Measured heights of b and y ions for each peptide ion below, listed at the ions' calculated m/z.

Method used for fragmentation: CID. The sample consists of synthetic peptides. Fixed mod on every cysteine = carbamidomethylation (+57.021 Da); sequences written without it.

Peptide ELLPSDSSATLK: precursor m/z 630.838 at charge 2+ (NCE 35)
Mz=243.13 i=15 id=b2;
Mz=260.20 i=1 id=y2;
Mz=303.68 i=1 id=y6^2;
Mz=356.22 i=14 id=b3;
Mz=361.19 i=2 id=y7^2;
Mz=361.24 i=2 id=y3;
Mz=404.71 i=1 id=y8^2;
Mz=432.28 i=1 id=y4;
Mz=453.23 i=88 id=y9^2;
Mz=453.27 i=88 id=b4;
Mz=509.77 i=22 id=y10^2;
Mz=519.31 i=2 id=y5;
Mz=540.30 i=1 id=b5;
Mz=566.32 i=1 id=y11^2;
Mz=606.35 i=4 id=y6;
Mz=655.33 i=1 id=b6;
Mz=721.37 i=3 id=y7;
Mz=742.36 i=1 id=b7;
Mz=808.40 i=5 id=y8;
Mz=829.39 i=1 id=b8;
Mz=900.43 i=1 id=b9;
Mz=905.46 i=100 id=y9;
Mz=1001.48 i=1 id=b10;
Mz=1018.54 i=8 id=y10;
Mz=1114.56 i=1 id=b11

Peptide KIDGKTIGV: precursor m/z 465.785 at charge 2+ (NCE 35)
Mz=175.11 i=7 id=y2;
Mz=242.19 i=9 id=b2;
Mz=259.17 i=1 id=y5^2;
Mz=288.19 i=3 id=y3;
Mz=322.19 i=1 id=b6^2;
Mz=345.20 i=1 id=y7^2;
Mz=357.21 i=20 id=b3;
Mz=378.73 i=14 id=b7^2;
Mz=389.24 i=4 id=y4;
Mz=407.25 i=5 id=b8^2;
Mz=414.23 i=4 id=b4;
Mz=517.33 i=3 id=y5;
Mz=542.33 i=15 id=b5;
Mz=574.36 i=30 id=y6;
Mz=643.38 i=4 id=b6;
Mz=689.38 i=100 id=y7;
Mz=756.46 i=14 id=b7;
Mz=802.47 i=73 id=y8;
Mz=813.48 i=3 id=b8

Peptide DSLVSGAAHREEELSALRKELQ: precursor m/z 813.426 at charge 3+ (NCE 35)
Mz=260.16 i=1 id=y2;
Mz=316.15 i=5 id=b3;
Mz=337.20 i=1 id=y5^2;
Mz=389.20 i=1 id=y3;
Mz=393.75 i=1 id=y6^2;
Mz=415.22 i=2 id=b4;
Mz=429.26 i=1 id=y7^2;
Mz=472.78 i=1 id=y8^2;
Mz=497.76 i=1 id=b10^2;
Mz=502.25 i=1 id=b5;
Mz=517.30 i=1 id=y4;
Mz=529.32 i=3 id=y9^2;
Mz=559.27 i=1 id=b6;
Mz=562.28 i=1 id=b11^2;
Mz=593.84 i=2 id=y10^2;
Mz=626.80 i=6 id=b12^2;
Mz=630.31 i=1 id=b7;
Mz=658.36 i=1 id=y11^2;
Mz=673.40 i=3 id=y5;
Mz=691.32 i=11 id=b13^2;
Mz=701.35 i=2 id=b8;
Mz=747.86 i=11 id=b14^2;
Mz=786.48 i=6 id=y6;
Mz=791.38 i=9 id=b15^2;
Mz=800.94 i=9 id=y13^2;
Mz=826.90 i=2 id=b16^2;
Mz=838.41 i=3 id=b9;
Mz=857.52 i=4 id=y7;
Mz=869.47 i=6 id=y14^2;
Mz=883.44 i=3 id=b17^2;
Mz=904.98 i=13 id=y15^2;
Mz=940.50 i=8 id=y16^2;
Mz=944.55 i=8 id=y8;
Mz=961.49 i=7 id=b18^2;
Mz=969.01 i=32 id=y17^2;
Mz=994.51 i=1 id=b10;
Mz=1012.53 i=100 id=y18^2;
Mz=1025.54 i=7 id=b19^2;
Mz=1057.64 i=5 id=y9;
Mz=1062.06 i=34 id=y19^2;
Mz=1090.06 i=4 id=b20^2;
Mz=1118.61 i=4 id=y20^2;
Mz=1123.55 i=1 id=b11;
Mz=1146.60 i=6 id=b21^2;
Mz=1186.68 i=3 id=y10;
Mz=1252.59 i=1 id=b12;
Mz=1315.72 i=1 id=y11;
Mz=1381.63 i=2 id=b13;
Mz=1444.76 i=1 id=y12;
Mz=1494.72 i=1 id=b14;
Mz=1581.75 i=1 id=b15;
Mz=1652.79 i=1 id=b16

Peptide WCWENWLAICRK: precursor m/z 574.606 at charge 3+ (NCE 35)
Mz=232.13 i=1 id=y3^2;
Mz=288.67 i=1 id=y4^2;
Mz=303.21 i=1 id=y2;
Mz=324.19 i=3 id=y5^2;
Mz=347.12 i=11 id=b2;
Mz=463.24 i=3 id=y3;
Mz=473.77 i=2 id=y7^2;
Mz=530.79 i=6 id=y8^2;
Mz=533.20 i=2 id=b3;
Mz=576.33 i=1 id=y4;
Mz=595.31 i=21 id=y9^2;
Mz=647.37 i=9 id=y5;
Mz=662.24 i=1 id=b4;
Mz=688.35 i=100 id=y10^2;
Mz=760.45 i=7 id=y6;
Mz=768.37 i=29 id=y11^2;
Mz=776.28 i=1 id=b5;
Mz=788.35 i=6 id=b11^2;
Mz=946.53 i=1 id=y7;
Mz=962.36 i=2 id=b6;
Mz=1060.57 i=1 id=y8;
Mz=1075.45 i=1 id=b7;
Mz=1146.48 i=1 id=b8;
Mz=1189.61 i=1 id=y9;
Mz=1259.57 i=1 id=b9

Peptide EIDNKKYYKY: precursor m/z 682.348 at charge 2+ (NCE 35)
Mz=243.13 i=4 id=b2;
Mz=310.18 i=9 id=y2;
Mz=358.16 i=1 id=b3;
Mz=446.23 i=1 id=b7^2;
Mz=472.20 i=1 id=b4;
Mz=473.24 i=5 id=y3;
Mz=503.77 i=12 id=y7^2;
Mz=527.76 i=4 id=b8^2;
Mz=561.28 i=12 id=y8^2;
Mz=591.81 i=100 id=b9^2;
Mz=617.83 i=12 id=y9^2;
Mz=636.30 i=7 id=y4;
Mz=728.39 i=3 id=b6;
Mz=764.40 i=8 id=y5;
Mz=891.46 i=4 id=b7;
Mz=892.49 i=4 id=y6;
Mz=1006.54 i=5 id=y7;
Mz=1054.52 i=10 id=b8;
Mz=1121.56 i=5 id=y8;
Mz=1182.62 i=1 id=b9;
Mz=1234.65 i=1 id=y9

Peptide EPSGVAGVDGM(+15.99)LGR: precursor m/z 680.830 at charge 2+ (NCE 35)
Mz=227.10 i=1 id=b2;
Mz=232.14 i=4 id=y2;
Mz=314.13 i=1 id=b3;
Mz=345.22 i=4 id=y3;
Mz=371.16 i=1 id=b4;
Mz=382.19 i=1 id=y7^2;
Mz=446.22 i=1 id=y9^2;
Mz=470.22 i=3 id=b5;
Mz=492.26 i=2 id=y4;
Mz=495.76 i=2 id=y10^2;
Mz=524.27 i=8 id=y11^2;
Mz=541.26 i=4 id=b6;
Mz=549.28 i=16 id=y5;
Mz=567.78 i=7 id=y12^2;
Mz=598.28 i=1 id=b7;
Mz=616.31 i=2 id=y13^2;
Mz=664.31 i=49 id=y6;
Mz=697.35 i=2 id=b8;
Mz=763.38 i=12 id=y7;
Mz=812.38 i=3 id=b9;
Mz=820.40 i=84 id=y8;
Mz=869.40 i=1 id=b10;
Mz=891.44 i=100 id=y9;
Mz=990.50 i=2 id=y10;
Mz=1016.44 i=1 id=b11;
Mz=1047.53 i=2 id=y11;
Mz=1129.52 i=1 id=b12;
Mz=1134.56 i=1 id=y12;
Mz=1186.54 i=1 id=b13;
Mz=1231.61 i=1 id=y13

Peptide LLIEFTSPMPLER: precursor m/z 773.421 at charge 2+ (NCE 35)
Mz=227.18 i=2 id=b2;
Mz=304.16 i=2 id=y2;
Mz=340.26 i=3 id=b3;
Mz=415.22 i=1 id=y7^2;
Mz=417.25 i=1 id=y3;
Mz=469.30 i=7 id=b4;
Mz=514.30 i=34 id=y4;
Mz=539.27 i=1 id=y9^2;
Mz=603.79 i=1 id=y10^2;
Mz=616.37 i=12 id=b5;
Mz=645.34 i=4 id=y5;
Mz=660.34 i=15 id=y11^2;
Mz=716.88 i=1 id=y12^2;
Mz=717.42 i=18 id=b6;
Mz=742.39 i=100 id=y6;
Mz=804.45 i=16 id=b7;
Mz=829.42 i=64 id=y7;
Mz=901.50 i=1 id=b8;
Mz=930.47 i=50 id=y8;
Mz=1032.54 i=15 id=b9;
Mz=1077.54 i=31 id=y9;
Mz=1129.60 i=1 id=b10;
Mz=1206.58 i=18 id=y10;
Mz=1242.68 i=2 id=b11;
Mz=1319.67 i=6 id=y11;
Mz=1371.72 i=4 id=b12;
Mz=1432.75 i=1 id=y12

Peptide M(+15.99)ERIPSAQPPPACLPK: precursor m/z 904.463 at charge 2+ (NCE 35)
Mz=357.25 i=3 id=y3;
Mz=433.19 i=4 id=b3;
Mz=440.24 i=1 id=y8^2;
Mz=465.23 i=2 id=b8^2;
Mz=504.27 i=1 id=y9^2;
Mz=517.28 i=5 id=y4;
Mz=546.27 i=7 id=b4;
Mz=562.28 i=3 id=b10^2;
Mz=583.31 i=1 id=y11^2;
Mz=588.32 i=2 id=y5;
Mz=610.81 i=2 id=b11^2;
Mz=643.32 i=1 id=b5;
Mz=646.33 i=2 id=b12^2;
Mz=685.37 i=8 id=y6;
Mz=688.37 i=1 id=y13^2;
Mz=726.34 i=9 id=b13^2;
Mz=730.36 i=3 id=b6;
Mz=766.42 i=11 id=y14^2;
Mz=782.42 i=25 id=y7;
Mz=782.88 i=25 id=b14^2;
Mz=801.39 i=7 id=b7;
Mz=830.95 i=3 id=y15^2;
Mz=831.41 i=6 id=b15^2;
Mz=879.48 i=94 id=y8;
Mz=929.45 i=100 id=b8;
Mz=1007.53 i=2 id=y9;
Mz=1026.50 i=11 id=b9;
Mz=1078.57 i=3 id=y10;
Mz=1123.56 i=3 id=b10;
Mz=1165.60 i=1 id=y11;
Mz=1220.61 i=1 id=b11;
Mz=1262.66 i=11 id=y12;
Mz=1291.65 i=6 id=b12;
Mz=1375.74 i=3 id=y13;
Mz=1451.68 i=7 id=b13;
Mz=1564.76 i=36 id=b14;
Mz=1660.88 i=1 id=y15;
Mz=1661.81 i=1 id=b15

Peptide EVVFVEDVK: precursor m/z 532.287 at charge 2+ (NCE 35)
Mz=229.12 i=9 id=b2;
Mz=246.18 i=4 id=y2;
Mz=328.19 i=5 id=b3;
Mz=361.21 i=10 id=y3;
Mz=368.70 i=3 id=y6^2;
Mz=418.23 i=26 id=y7^2;
Mz=467.77 i=1 id=y8^2;
Mz=475.26 i=3 id=b4;
Mz=490.25 i=100 id=y4;
Mz=574.32 i=3 id=b5;
Mz=589.32 i=77 id=y5;
Mz=703.37 i=1 id=b6;
Mz=736.39 i=69 id=y6;
Mz=818.39 i=3 id=b7;
Mz=835.46 i=30 id=y7;
Mz=917.46 i=1 id=b8;
Mz=934.52 i=1 id=y8

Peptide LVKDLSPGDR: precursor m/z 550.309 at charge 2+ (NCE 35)
Mz=175.12 i=2 id=y1;
Mz=213.16 i=2 id=b2;
Mz=266.13 i=1 id=y5^2;
Mz=285.19 i=1 id=b5^2;
Mz=290.15 i=1 id=y2;
Mz=328.70 i=1 id=b6^2;
Mz=341.25 i=2 id=b3;
Mz=347.17 i=1 id=y3;
Mz=377.23 i=1 id=b7^2;
Mz=380.19 i=1 id=y7^2;
Mz=405.74 i=1 id=b8^2;
Mz=444.22 i=100 id=y4;
Mz=444.23 i=100 id=y8^2;
Mz=456.28 i=10 id=b4;
Mz=463.25 i=1 id=b9^2;
Mz=493.77 i=10 id=y9^2;
Mz=531.25 i=21 id=y5;
Mz=569.37 i=7 id=b5;
Mz=644.34 i=19 id=y6;
Mz=656.40 i=7 id=b6;
Mz=753.45 i=1 id=b7;
Mz=759.36 i=40 id=y7;
Mz=810.47 i=1 id=b8;
Mz=887.46 i=15 id=y8;
Mz=925.50 i=4 id=b9;
Mz=986.53 i=1 id=y9

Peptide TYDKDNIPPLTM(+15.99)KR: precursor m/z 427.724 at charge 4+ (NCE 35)
Mz=175.12 i=1 id=y1;
Mz=184.44 i=1 id=y4^3;
Mz=222.13 i=1 id=y5^3;
Mz=254.48 i=1 id=y6^3;
Mz=265.12 i=7 id=b2;
Mz=276.15 i=1 id=y4^2;
Mz=286.83 i=6 id=y7^3;
Mz=303.21 i=1 id=y2;
Mz=312.14 i=1 id=b5^2;
Mz=324.53 i=1 id=y8^3;
Mz=332.69 i=1 id=y5^2;
Mz=362.54 i=1 id=y9^3;
Mz=369.16 i=1 id=b6^2;
Mz=380.15 i=1 id=b3;
Mz=381.22 i=12 id=y6^2;
Mz=400.89 i=1 id=y10^3;
Mz=425.70 i=1 id=b7^2;
Mz=443.58 i=3 id=y11^3;
Mz=450.25 i=1 id=y3;
Mz=474.23 i=1 id=b8^2;
Mz=481.93 i=100 id=y12^3;
Mz=486.29 i=2 id=y8^2;
Mz=508.24 i=1 id=b4;
Mz=511.93 i=1 id=b13^3;
Mz=522.75 i=1 id=b9^2;
Mz=536.28 i=25 id=y13^3;
Mz=543.31 i=1 id=y9^2;
Mz=551.30 i=3 id=y4;
Mz=579.30 i=1 id=b10^2;
Mz=600.82 i=2 id=y10^2;
Mz=623.27 i=1 id=b5;
Mz=664.38 i=1 id=y5;
Mz=703.34 i=1 id=b12^2;
Mz=722.38 i=1 id=y12^2;
Mz=737.31 i=7 id=b6;
Mz=761.43 i=3 id=y6;
Mz=767.38 i=1 id=b13^2;
Mz=850.39 i=1 id=b7;
Mz=858.49 i=1 id=y7

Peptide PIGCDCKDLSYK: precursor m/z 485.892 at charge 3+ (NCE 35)
Mz=147.11 i=1 id=y1;
Mz=199.11 i=1 id=y3^2;
Mz=211.14 i=4 id=b2;
Mz=268.17 i=1 id=b3;
Mz=310.18 i=1 id=y2;
Mz=313.16 i=1 id=y5^2;
Mz=377.21 i=1 id=y6^2;
Mz=397.21 i=2 id=y3;
Mz=416.18 i=1 id=b7^2;
Mz=428.20 i=2 id=b4;
Mz=457.23 i=78 id=y7^2;
Mz=473.69 i=8 id=b8^2;
Mz=510.29 i=7 id=y4;
Mz=514.74 i=1 id=y8^2;
Mz=530.23 i=1 id=b9^2;
Mz=543.22 i=27 id=b5;
Mz=573.75 i=1 id=b10^2;
Mz=594.75 i=2 id=y9^2;
Mz=623.27 i=100 id=y10^2;
Mz=625.32 i=6 id=y5;
Mz=655.28 i=2 id=b11^2;
Mz=679.81 i=17 id=y11^2;
Mz=703.25 i=1 id=b6;
Mz=753.41 i=1 id=y6;
Mz=831.35 i=1 id=b7;
Mz=913.44 i=1 id=y7;
Mz=946.38 i=1 id=b8;
Mz=1028.47 i=1 id=y8;
Mz=1059.46 i=1 id=b9;
Mz=1146.49 i=1 id=b10;
Mz=1188.50 i=1 id=y9

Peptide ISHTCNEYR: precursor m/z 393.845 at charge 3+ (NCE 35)
Mz=175.12 i=5 id=y1;
Mz=201.12 i=2 id=b2;
Mz=220.12 i=1 id=b4^2;
Mz=234.12 i=1 id=y3^2;
Mz=291.14 i=7 id=y4^2;
Mz=300.13 i=6 id=b5^2;
Mz=338.18 i=56 id=y2;
Mz=357.16 i=9 id=b6^2;
Mz=371.15 i=6 id=y5^2;
Mz=421.68 i=21 id=y6^2;
Mz=439.23 i=3 id=b4;
Mz=467.22 i=28 id=y3;
Mz=490.21 i=8 id=y7^2;
Mz=503.21 i=4 id=b8^2;
Mz=533.72 i=100 id=y8^2;
Mz=581.27 i=14 id=y4;
Mz=599.26 i=4 id=b5;
Mz=713.30 i=3 id=b6;
Mz=741.30 i=1 id=y5;
Mz=842.35 i=2 id=y6

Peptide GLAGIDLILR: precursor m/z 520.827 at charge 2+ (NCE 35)
Mz=171.11 i=9 id=b2;
Mz=175.12 i=8 id=y1;
Mz=242.15 i=13 id=b3;
Mz=288.20 i=27 id=y2;
Mz=299.17 i=11 id=b4;
Mz=315.20 i=1 id=y5^2;
Mz=371.74 i=2 id=y6^2;
Mz=400.26 i=1 id=y7^2;
Mz=401.29 i=19 id=y3;
Mz=412.26 i=51 id=b5;
Mz=435.77 i=63 id=y8^2;
Mz=492.32 i=20 id=y9^2;
Mz=514.37 i=13 id=y4;
Mz=527.28 i=4 id=b6;
Mz=629.40 i=100 id=y5;
Mz=640.37 i=14 id=b7;
Mz=742.48 i=18 id=y6;
Mz=753.45 i=23 id=b8;
Mz=799.50 i=49 id=y7;
Mz=866.53 i=16 id=b9;
Mz=870.54 i=44 id=y8;
Mz=983.62 i=1 id=y9